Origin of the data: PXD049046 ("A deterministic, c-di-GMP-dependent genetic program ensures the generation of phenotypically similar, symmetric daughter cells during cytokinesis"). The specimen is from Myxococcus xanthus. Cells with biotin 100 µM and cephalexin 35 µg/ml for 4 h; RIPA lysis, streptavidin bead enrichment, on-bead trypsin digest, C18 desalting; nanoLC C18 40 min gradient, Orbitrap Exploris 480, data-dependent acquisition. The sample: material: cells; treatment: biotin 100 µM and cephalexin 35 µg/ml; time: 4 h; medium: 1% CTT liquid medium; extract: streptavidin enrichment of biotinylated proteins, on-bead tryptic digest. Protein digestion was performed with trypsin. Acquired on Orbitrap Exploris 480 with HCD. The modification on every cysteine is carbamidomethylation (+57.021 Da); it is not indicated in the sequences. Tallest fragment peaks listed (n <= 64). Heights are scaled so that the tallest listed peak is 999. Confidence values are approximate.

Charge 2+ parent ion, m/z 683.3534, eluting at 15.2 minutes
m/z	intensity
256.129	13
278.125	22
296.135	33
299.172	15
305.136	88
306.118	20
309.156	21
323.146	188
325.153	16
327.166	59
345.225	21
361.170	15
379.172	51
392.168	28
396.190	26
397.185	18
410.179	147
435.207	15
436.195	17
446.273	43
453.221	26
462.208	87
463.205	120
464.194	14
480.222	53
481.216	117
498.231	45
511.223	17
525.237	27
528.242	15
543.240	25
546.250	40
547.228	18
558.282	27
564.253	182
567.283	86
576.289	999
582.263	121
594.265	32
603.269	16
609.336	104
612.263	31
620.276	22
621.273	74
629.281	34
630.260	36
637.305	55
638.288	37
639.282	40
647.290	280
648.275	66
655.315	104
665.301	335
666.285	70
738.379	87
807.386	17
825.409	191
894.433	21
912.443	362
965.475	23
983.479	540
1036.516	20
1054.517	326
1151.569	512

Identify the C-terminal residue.
R = arginine.

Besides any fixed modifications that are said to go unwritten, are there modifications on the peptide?
No, none to report.

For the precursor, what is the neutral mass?
1364.692 Da, which is the difference m/z − 1.00728 multiplied by 2.

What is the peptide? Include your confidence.
1. TIPAASSEYTVAR | very high

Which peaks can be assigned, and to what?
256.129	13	?
278.125	22	?
296.135	33	?
299.172	15	?
305.136	88	?
306.118	20	?
309.156	21	?
323.146	188	?
325.153	16	?
327.166	59	PAAS internal
345.225	21	y3
361.170	15	?
379.172	51	?
392.168	28	?
396.190	26	?
397.185	18	?
410.179	147	?
435.207	15	?
436.195	17	?
446.273	43	y4
453.221	26	?
462.208	87	?
463.205	120	?
464.194	14	?
480.222	53	?
481.216	117	?
498.231	45	?
511.223	17	?
525.237	27	?
528.242	15	?
543.240	25	PAASSE internal
546.250	40	?
547.228	18	?
558.282	27	?
564.253	182	?
567.283	86	y11-H2O 2+
576.289	999	y11 2+
582.263	121	?
594.265	32	?
603.269	16	?
609.336	104	y5
612.263	31	?
620.276	22	?
621.273	74	?
629.281	34	?
630.260	36	?
637.305	55	?
638.288	37	?
639.282	40	?
647.290	280	?
648.275	66	?
655.315	104	?
665.301	335	?
666.285	70	?
738.379	87	y6
807.386	17	?
825.409	191	y7
894.433	21	y8-H2O
912.443	362	y8
965.475	23	y9-H2O
983.479	540	y9
1036.516	20	y10-H2O
1054.517	326	y10
1151.569	512	y11

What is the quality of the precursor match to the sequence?
We calculate m/z 683.3541, so the error is -1.0 ppm.

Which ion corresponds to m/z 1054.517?
The annotation at m/z 1054.517 is y10, which stands for the last 10 residues (AASSEYTVAR), charge 1+.